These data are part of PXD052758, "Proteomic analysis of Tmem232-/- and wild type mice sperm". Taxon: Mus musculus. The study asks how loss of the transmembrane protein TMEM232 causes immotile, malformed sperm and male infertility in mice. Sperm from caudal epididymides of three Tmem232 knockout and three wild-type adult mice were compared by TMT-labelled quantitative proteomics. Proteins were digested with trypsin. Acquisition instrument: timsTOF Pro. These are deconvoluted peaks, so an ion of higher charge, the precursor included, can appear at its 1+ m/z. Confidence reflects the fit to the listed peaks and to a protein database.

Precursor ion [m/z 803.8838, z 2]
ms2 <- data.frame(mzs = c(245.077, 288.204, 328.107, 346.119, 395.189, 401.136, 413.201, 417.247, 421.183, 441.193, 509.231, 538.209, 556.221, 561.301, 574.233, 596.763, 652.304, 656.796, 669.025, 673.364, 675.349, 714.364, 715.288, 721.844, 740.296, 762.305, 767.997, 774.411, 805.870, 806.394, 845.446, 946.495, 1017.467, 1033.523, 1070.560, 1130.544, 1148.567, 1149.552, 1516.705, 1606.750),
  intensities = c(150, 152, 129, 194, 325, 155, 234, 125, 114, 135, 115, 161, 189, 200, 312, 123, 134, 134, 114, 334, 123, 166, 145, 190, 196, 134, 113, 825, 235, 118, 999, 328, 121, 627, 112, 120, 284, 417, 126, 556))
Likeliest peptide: EDTLDSTATQQELR
Estimated confidence: high, 99%
Formula: C64H107N19O29 | Calculated monoisotopic mass: 1605.7482 Da | Mass error: +3.0 ppm | Explained intensity: 58% | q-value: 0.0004 | From protein: Myosin-11 (Myh11, O08638) | Residues: 1156-1169 | Protein's organism: Mus musculus | Neutral mass: 1605.753 Da | Residues the ladder does not order: E1-D2, L13-R14
Marked peaks: 288.204: y2, 417.247: y3, 673.364: y5, 774.411: y6, 845.446: y7, 946.495: y8, 1033.523: y9, 1148.567: y10, 245.077: b2, 346.119: b3, 574.233: b5, 762.305: b7, 1130.544: y10-H2O, 441.193: b4-H2O, 556.221: b5-H2O, 1606.750: p